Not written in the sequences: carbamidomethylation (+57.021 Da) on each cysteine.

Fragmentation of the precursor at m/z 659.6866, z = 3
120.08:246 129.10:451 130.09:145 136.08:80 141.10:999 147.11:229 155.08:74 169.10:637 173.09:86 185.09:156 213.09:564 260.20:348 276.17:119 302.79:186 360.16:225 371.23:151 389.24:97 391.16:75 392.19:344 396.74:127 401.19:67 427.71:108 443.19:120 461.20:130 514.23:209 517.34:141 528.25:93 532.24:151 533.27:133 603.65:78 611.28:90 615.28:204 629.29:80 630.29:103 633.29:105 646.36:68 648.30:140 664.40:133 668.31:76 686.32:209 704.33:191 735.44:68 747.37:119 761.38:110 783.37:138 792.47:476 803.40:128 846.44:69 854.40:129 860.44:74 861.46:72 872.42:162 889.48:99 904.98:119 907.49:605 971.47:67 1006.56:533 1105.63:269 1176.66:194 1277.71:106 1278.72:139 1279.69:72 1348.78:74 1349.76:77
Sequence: PAPDFTATAVVDGAFKEIK [0.99]
Modifications: none | Monoisotopic mass: 1976.0255 Da | Intensity explained: 74% | Observed mass: 1976.038 Da | Order not shown by the fragments: P1-A2, P3-F5
Assignments:
120.08,Imm-F
129.10,y1-H2O
130.09,y1-NH3
141.10,a2
147.11,y1
155.08,int TA-H2O
169.10,b2
173.09,int TA
185.09,int PD-CO
213.09,int PD
260.20,y2
276.17,int FK
360.16,int PDF
371.23,y3-H2O
389.24,y3
391.16,int DGAF
396.74,y7^2
461.20,int PDFT
517.34,y4
528.25,b5
532.24,int PDFTA
603.65,y17^3
611.28,b6-H2O
629.29,b6
664.40,y5
735.44,y6
783.37,b8-H2O
792.47,y7
854.40,b9-H2O
872.42,b9
889.48,y8-H2O
904.98,y17^2
907.49,y8
971.47,b10
1006.56,y9
1105.63,y10
1176.66,y11
1277.71,y12
1278.72,y12+i

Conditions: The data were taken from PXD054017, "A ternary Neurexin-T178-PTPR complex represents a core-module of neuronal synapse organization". The study's record names Mus musculus and Rattus norvegicus. The proteins had been digested by trypsin. The experiment used HCD for fragmentation.